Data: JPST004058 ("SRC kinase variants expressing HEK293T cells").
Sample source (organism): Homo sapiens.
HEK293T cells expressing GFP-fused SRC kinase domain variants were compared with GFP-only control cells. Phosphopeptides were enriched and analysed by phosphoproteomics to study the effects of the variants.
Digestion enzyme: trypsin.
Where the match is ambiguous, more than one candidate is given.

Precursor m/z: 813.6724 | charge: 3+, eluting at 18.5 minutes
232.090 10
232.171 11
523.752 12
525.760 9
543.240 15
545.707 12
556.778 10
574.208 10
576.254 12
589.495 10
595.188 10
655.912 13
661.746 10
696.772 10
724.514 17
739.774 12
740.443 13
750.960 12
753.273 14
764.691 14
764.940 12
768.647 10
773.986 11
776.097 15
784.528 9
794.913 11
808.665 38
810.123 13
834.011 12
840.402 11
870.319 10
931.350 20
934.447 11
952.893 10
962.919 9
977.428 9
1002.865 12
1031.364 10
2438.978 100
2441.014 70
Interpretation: RKEY[Phospho]MDAC[Carbamidomethyl]GEANNQNFQQR [60%]
Neutral mass: 2437.995 Da
Peaks accounted for:
753.273  b12++
931.350  b15++
934.447  y7